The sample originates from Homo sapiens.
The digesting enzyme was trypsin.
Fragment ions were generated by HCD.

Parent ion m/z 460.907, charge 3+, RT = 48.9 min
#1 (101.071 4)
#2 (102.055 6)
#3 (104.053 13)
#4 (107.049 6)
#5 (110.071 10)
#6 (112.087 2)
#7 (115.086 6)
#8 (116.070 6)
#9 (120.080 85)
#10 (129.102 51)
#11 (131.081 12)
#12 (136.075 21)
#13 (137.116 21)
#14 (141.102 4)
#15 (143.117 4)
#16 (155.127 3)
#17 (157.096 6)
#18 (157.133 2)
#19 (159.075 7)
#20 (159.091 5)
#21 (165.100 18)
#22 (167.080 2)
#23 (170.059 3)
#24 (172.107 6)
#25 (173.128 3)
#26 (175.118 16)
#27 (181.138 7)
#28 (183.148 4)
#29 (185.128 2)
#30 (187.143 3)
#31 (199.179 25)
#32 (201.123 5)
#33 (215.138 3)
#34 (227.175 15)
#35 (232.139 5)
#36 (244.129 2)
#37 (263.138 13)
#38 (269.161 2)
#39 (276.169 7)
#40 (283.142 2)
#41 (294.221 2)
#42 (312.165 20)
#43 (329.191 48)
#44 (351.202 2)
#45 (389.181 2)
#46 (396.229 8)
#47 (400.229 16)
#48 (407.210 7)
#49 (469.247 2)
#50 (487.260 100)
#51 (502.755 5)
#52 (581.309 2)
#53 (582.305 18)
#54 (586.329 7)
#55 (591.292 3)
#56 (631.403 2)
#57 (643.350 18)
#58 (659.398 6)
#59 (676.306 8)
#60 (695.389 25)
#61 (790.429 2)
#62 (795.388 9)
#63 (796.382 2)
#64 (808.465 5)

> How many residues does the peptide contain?
The peptide has 13 residues.

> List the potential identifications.
FKMPSFGVSAPGR
Est. probability: 0.99

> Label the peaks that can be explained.
y(1) at 175.12; y(2) at 232.14; y(3) at 329.19; y(3)^2 at 165.10; y(4) at 400.23; y(5) at 487.26; y(6) at 586.33; y(7) at 643.35; b(2) at 276.17; b(3) at 407.21; b(5) at 591.29; b(7) at 795.39; y(3)-NH3 at 312.17; y(5)-H2O at 469.25; int(GV-CO) at 129.10; int(SA-CO) at 131.08; int(GV) at 157.10; int(SA) at 159.08; int(GVS) at 244.13; int(PSFG) at 389.18; immonium M at 104.05; immonium R-NH3 at 112.09; immonium F at 120.08

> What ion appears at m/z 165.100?
The peak at m/z 165.100 is y(3)^2: the last 3 residues (PGR), charge 2+.

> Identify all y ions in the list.
y1, y2, y3, y4, y5, y6 and y7.